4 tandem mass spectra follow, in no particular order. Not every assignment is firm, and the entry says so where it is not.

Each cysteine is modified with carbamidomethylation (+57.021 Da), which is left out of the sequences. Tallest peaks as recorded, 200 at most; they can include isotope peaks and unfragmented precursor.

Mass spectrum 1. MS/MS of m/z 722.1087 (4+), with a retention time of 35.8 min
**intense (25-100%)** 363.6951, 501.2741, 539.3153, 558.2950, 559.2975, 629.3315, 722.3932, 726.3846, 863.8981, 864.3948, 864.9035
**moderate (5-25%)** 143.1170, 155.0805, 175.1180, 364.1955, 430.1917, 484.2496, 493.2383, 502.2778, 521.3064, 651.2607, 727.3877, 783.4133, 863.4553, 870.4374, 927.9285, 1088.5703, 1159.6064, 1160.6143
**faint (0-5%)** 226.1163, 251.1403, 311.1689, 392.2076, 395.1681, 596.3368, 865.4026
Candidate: GLTGPIGPP(ox)GPAGAP(ox)GDKGESGP(ox)SGPAGPTGAR
Chance of being right: 0.35
Other candidates: none of these (prob. 0.65)
Annotation:
- a2, 143.1170
- internal-GP, 155.0805
- y1, 175.1180
- internal-GPA, 226.1163
- y5(2+), 251.1403
- b4-H2O, 311.1689
- y8(2+), 363.6951
- y8(2+)+i, 364.1955
- y9(2+), 392.2076
- internal-DKGE, 430.1917
- y5-NH3, 484.2496
- internal-PP(ox)GPAG, 493.2383
- y5, 501.2741
- y5+i, 502.2778
- b6-H2O, 521.3064
- b6, 539.3153
- y6, 558.2950
- y6+i, 559.2975
- b7, 596.3368
- y7, 629.3315
- y8, 726.3846
- y8+i, 727.3877
- y9, 783.4133
- b10, 863.4553
- y19(2+), 863.8981
- y19(2+)+i, 864.3948
- y19(2+)+2i, 864.9035
- y19(2+)+3i, 865.4026
- y10, 870.4374
- y21(2+), 927.9285
- b13, 1088.5703
- b14, 1159.6064

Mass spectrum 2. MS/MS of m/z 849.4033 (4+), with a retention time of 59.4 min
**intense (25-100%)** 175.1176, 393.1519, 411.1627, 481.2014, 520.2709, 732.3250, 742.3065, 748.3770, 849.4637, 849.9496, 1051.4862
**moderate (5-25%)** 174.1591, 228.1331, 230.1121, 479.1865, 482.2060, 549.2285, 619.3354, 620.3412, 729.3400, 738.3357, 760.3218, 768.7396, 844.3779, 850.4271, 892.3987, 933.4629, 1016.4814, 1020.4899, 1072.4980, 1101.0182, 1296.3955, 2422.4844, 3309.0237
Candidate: KDIEN(deam)QYETQITQ(deam)IEHEVSSSGQEVQSSAK
Chance of being right: 0.45
Other candidates: KDIENQ(deam)YETQITQ(deam)IEHEVSSSGQEVQSSAK (prob. 0.35); none of these (prob. 0.20)
Annotation, taking the likeliest candidate:
- y5, 520.2709
- y6, 619.3354
- y6+i, 620.3412
- b6, 729.3400
- y7, 748.3770
- b7, 892.3987
- y9, 933.4629
- y19(2+), 1016.4814
- y10, 1020.4899
- b17(2+), 1051.4862
- b18(2+), 1101.0182

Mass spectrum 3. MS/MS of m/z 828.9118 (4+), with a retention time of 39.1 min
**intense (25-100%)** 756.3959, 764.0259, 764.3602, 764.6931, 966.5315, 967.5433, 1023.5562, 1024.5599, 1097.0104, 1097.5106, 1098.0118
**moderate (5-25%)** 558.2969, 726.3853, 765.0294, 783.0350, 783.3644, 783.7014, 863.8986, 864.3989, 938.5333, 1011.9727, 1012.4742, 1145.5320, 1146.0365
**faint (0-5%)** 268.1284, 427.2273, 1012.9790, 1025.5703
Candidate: DGVRGLTGPIGPP(ox)GPAGAP(ox)GDKGESGP(ox)SGPAGPTGAR
Chance of being right: 0.35
Other candidates: none of these (prob. 0.65)
Annotation:
- internal-GPP(ox), 268.1284
- b9(2+), 427.2273
- y6, 558.2969
- y8, 726.3853
- b8, 756.3959
- y26(3+), 764.0259
- y26(3+)+i, 764.3602
- y26(3+)+2i, 764.6931
- y26(3+)+3i, 765.0294
- y27(3+), 783.0350
- y27(3+)+i, 783.3644
- y27(3+)+2i, 783.7014
- y19(2+), 863.8986
- y19(2+)+i, 864.3989
- a10, 938.5333
- b10, 966.5315
- b10+i, 967.5433
- y23(2+), 1011.9727
- y23(2+)+i, 1012.4742
- y23(2+)+2i, 1012.9790
- b11, 1023.5562
- b11+i, 1024.5599
- b11+2i, 1025.5703
- y25(2+), 1097.0104
- y25(2+)+i, 1097.5106
- y25(2+)+2i, 1098.0118
- y26(2+), 1145.5320
- y26(2+)+i, 1146.0365

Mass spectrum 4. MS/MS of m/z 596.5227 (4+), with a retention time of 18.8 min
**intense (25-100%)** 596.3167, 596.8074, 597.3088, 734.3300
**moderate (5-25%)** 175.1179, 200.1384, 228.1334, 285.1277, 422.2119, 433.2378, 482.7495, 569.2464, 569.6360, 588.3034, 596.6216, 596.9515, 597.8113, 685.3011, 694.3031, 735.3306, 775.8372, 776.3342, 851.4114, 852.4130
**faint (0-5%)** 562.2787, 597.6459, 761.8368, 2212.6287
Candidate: HQGVM(ox)VGM(ox)GQKDSYVGDEAQSK
Chance of being right: 0.40
Other candidates: none of these (prob. 0.60)
Annotation:
- b5(2+), 285.1277
- b4, 422.2119
- y4, 433.2378
- y5, 562.2787
- b5, 569.2464
- b13-H2O(2+), 685.3011
- b13(2+), 694.3031
- y7, 734.3300
- y7+i, 735.3306
- b14(2+), 775.8372
- b14(2+)+i, 776.3342

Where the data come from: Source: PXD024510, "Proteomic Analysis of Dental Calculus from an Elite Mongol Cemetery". Species sampled: Homo sapiens. Cleavage enzyme: trypsin. MS instrument: Q Exactive.